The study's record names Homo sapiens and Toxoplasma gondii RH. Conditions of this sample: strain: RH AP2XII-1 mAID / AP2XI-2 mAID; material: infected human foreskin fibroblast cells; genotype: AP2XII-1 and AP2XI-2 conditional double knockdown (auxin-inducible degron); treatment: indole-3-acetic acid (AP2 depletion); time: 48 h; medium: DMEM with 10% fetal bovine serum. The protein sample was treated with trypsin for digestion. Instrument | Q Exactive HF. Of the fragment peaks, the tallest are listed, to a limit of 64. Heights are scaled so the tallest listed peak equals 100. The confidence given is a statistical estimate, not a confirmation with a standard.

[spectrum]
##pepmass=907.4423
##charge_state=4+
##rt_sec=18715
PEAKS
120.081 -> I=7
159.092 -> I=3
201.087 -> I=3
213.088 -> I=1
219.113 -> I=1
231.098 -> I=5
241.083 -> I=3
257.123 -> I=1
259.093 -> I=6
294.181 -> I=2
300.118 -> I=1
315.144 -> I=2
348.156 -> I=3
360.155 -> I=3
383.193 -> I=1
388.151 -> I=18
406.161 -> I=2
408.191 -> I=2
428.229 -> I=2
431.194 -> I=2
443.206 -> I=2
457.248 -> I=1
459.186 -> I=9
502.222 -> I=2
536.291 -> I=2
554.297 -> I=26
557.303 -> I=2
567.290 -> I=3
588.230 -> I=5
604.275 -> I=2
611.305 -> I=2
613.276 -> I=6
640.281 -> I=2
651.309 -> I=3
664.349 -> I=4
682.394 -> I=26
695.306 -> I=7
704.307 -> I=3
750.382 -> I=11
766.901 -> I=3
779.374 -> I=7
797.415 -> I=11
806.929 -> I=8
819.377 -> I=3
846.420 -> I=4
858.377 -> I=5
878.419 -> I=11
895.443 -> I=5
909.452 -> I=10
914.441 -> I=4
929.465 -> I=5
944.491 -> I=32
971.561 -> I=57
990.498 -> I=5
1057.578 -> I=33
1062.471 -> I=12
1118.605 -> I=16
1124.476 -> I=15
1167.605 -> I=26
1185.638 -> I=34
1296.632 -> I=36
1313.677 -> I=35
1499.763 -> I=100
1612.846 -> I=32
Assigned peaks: y_2 (294.181), y_3 (457.248), y_4 (554.297), y_5 (682.394), y_6 (797.415), y_7 (944.491), y_8 (1057.578), y_9 (1185.638), y_10 (1313.677), y_11 (1499.763), y_11(2+) (750.382), y_12 (1612.846), y_12(2+) (806.929), b_2 (259.093), b_3 (406.161), y_4-H2O (536.291), y_9-H2O (1167.605), b_2-H2O (241.083), b_3-H2O (388.151), b_4-H2O (459.186), b_5-H2O (588.230), a_2 (231.098), int. AE (201.087), int. PD (213.088), int. FA (219.113), int. QQ (257.123), int. SPD (300.118), int. WQ (315.144), int. EFA (348.156), int. PYF (408.191), int. IWQ (428.229), int. WQQ (443.206), F immonium (120.081), W immonium (159.092)
Peptide: EEFAEATIGHSPDETDTALIWQQLFDKPYFK (90%)
Formula: C167H240N38O53 | Mass error: +4.1 ppm | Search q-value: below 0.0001 | Residues whose order the peaks leave open: A4-L19, F30-K31